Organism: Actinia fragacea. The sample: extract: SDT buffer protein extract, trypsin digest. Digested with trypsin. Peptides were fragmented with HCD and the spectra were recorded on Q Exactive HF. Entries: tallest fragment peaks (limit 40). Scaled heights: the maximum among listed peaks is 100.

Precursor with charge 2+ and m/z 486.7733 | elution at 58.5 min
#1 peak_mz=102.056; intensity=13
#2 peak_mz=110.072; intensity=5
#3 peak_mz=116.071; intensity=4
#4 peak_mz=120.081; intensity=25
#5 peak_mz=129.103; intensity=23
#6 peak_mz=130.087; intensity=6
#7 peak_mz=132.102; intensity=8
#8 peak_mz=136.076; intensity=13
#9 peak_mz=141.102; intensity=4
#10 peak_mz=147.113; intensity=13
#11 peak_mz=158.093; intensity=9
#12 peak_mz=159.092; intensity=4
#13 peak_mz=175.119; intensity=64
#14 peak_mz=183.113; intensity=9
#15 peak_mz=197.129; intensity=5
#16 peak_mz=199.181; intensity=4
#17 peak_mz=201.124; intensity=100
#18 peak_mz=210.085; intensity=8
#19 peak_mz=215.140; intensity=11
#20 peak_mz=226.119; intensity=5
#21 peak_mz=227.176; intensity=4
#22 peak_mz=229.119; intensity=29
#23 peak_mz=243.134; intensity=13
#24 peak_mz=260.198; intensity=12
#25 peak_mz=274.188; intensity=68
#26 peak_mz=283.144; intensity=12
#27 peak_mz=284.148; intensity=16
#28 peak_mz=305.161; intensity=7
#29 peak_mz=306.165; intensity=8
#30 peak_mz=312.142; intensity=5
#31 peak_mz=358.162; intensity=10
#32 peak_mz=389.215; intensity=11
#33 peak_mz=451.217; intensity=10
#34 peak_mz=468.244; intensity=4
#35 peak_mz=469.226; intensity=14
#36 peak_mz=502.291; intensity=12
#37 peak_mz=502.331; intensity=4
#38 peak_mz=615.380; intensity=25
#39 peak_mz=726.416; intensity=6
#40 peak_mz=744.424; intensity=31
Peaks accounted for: y1 +R = 175.12, y2 +V = 274.19, y3 +D = 389.22, y5 +LL = 615.38, y6 +E = 744.42, b2 +DL = 229.12, b3 +E = 358.16, y1-NH3 = 158.09, y6-H2O = 726.42, a2 = 201.12, internal-LL-CO = 199.18, internal-LE-CO = 215.14, internal-LL = 227.18, internal-LE = 243.13, E immonium = 102.06
Proposed peptides:
#1 DLELLDVR	confident, 99%
PTMs: none | Chemical formula: C42H73N11O15 | Monoisotopic mass: 971.5288 Da | Precursor mass error: +3.4 ppm | Intensity explained: 62% | Protein: peptidylprolyl isomerase (LOC116290140, A0A6P8HK74) | Measured neutral mass: 971.532 Da | Order not fixed by the main ion series: D1-L2